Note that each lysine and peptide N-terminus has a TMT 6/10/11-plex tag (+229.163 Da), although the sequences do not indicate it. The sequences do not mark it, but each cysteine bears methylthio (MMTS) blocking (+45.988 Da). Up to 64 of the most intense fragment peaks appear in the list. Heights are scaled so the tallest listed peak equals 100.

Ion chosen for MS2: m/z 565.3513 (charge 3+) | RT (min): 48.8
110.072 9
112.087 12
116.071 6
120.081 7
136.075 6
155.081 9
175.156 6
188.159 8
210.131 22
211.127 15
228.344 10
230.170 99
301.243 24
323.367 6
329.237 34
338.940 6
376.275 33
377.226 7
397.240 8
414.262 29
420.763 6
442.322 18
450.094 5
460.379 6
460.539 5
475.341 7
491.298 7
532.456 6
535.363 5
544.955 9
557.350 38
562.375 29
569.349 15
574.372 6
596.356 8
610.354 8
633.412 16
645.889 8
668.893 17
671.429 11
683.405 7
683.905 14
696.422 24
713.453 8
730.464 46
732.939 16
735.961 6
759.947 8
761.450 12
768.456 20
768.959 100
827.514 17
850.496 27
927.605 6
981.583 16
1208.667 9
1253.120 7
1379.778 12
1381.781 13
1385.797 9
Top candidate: VLDRPGPPASVK - 0.99
Chemical formula: C71[13C]8H134N18[15N]2O20 | Explained intensity: 55% | Bond coverage: 10 of 11 | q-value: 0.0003 | Organism: Oryctolagus cuniculus | Precursor neutral mass: 1693.032 Da | Order not shown by the fragments: P5-G6
Assigned peaks: 230.170 -> whole tag, 730.464 -> y5, 557.350 -> b3, 329.237 -> b1, 376.275 -> y1, 414.262 -> y6(2+), 562.375 -> y3, 850.496 -> b6-NH3, 301.243 -> a1, 696.422 -> b4-NH3, 442.322 -> b2, 827.514 -> y6, 981.583 -> y8, 633.412 -> y4, 569.349 -> y9(2+), 112.087 -> immonium R-NH3, 155.081 -> internal PG, 713.453 -> b4, 397.240 -> b5-NH3(2+), 610.354 -> b10(2+), 491.298 -> y8(2+), 475.341 -> y2, 683.405 -> y11(2+)

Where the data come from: The biological source of the sample is Oryctolagus cuniculus. enzyme=trypsin. Peptides were fragmented with HCD and the spectra were recorded on Q Exactive.